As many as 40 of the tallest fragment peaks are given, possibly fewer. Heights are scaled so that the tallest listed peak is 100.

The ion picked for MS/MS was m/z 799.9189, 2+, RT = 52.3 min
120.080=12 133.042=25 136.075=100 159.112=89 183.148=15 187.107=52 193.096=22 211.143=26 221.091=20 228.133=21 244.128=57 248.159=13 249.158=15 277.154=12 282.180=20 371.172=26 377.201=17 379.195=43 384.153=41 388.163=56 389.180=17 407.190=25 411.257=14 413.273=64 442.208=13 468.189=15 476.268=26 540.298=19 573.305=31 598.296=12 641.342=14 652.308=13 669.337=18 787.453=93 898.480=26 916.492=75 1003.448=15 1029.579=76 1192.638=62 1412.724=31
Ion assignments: 248.159 y2 +TK; 377.201 y3 +E; 476.268 y4 +V; 787.453 y7 +PTI; 916.492 y8 +E; 1029.579 y9 +I; 1192.638 y10 +Y; 1412.724 y12 +GY; 187.107 b2 +SV; 244.128 b3 +G; 407.190 b4 +Y; 898.480 y8-H2O; 389.180 b4-H2O; 159.112 a2; 379.195 a4; 193.096 GY-CO internal; 221.091 GY internal; 249.158 YI-CO internal; 277.154 YI internal; 384.153 GYY internal; 411.257 PTIV internal; 540.298 PTIVE internal; 136.075 imm Y
Putative peptide: SVGYYIEPTIVETK
How sure: secure, 99%
Could also be: none close
Theoretical neutral mass: 1597.8239 Da
Precursor error: -0.4 ppm
Matched intensity: 70%
Residues whose order the peaks leave open: S1-V2, P8-I10, T13-K14

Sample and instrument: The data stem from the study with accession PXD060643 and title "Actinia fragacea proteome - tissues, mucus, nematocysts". The sample was sourced from Actinia fragacea. Sample details: extract: SDT buffer protein extract, trypsin digest. The protease used was trypsin. Instrument: Q Exactive HF.